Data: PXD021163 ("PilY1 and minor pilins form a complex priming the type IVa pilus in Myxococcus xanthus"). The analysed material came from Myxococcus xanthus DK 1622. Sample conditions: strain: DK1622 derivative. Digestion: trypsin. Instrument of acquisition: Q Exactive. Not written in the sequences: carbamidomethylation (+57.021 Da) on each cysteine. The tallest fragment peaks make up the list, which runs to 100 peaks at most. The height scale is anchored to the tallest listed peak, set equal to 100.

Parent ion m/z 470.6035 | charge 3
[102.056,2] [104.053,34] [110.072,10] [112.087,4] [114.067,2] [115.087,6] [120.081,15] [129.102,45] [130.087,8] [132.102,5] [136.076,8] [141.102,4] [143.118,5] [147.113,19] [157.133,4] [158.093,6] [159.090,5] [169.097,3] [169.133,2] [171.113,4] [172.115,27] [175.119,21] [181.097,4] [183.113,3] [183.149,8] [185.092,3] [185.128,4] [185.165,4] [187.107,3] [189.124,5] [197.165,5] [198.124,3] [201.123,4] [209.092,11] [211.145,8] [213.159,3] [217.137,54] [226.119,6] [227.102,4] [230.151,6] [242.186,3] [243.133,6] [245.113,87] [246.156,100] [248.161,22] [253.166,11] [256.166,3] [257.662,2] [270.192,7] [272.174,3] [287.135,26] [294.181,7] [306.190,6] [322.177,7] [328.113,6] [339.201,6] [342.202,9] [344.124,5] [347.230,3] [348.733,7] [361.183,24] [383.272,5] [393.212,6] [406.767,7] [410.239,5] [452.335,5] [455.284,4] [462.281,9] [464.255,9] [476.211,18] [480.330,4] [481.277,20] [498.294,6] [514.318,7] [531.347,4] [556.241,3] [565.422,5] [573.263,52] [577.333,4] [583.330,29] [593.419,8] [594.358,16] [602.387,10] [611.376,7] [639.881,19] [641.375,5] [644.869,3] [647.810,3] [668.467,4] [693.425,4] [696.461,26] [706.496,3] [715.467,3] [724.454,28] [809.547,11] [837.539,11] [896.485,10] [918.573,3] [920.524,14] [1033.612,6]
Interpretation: MILRPLLPDDAR [almost certain]
PTMs: none | Elemental formula: C62H108N18O17S | Theoretical neutral mass: 1408.7861 Da | Precursor mass error: +1.9 ppm | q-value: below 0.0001 | Source protein: Acetyltransferase, GNAT family (MXAN_3661, Q1D675) | Position in protein: 130-141 | Taxon: Myxococcus xanthus | Measured neutral mass: 1408.789 Da | Order taken from the database: I2-R4
Peak assignments:
- 104.05: imm M
- 112.09: imm R-NH3
- 158.09: y(1)-NH3
- 175.12: y(1)
- 181.10: y(3) 2+
- 183.15: internal PL-CO
- 211.15: internal PL
- 217.14: a(2)
- 246.16: y(2)
- 257.66: b(4) 2+
- 270.19: internal LR
- 287.14: y(5) 2+
- 306.19: b(5) 2+
- 328.11: internal PDD
- 361.18: y(3)
- 476.21: y(4)
- 480.33: internal ILRP
- 514.32: b(4)
- 556.24: y(5)-NH3
- 573.26: y(5)
- 611.38: b(5)
- 639.88: y(11) 2+
- 696.46: a(6)
- 724.45: b(6)
- 809.55: a(7)
- 837.54: b(7)
- 896.49: y(8)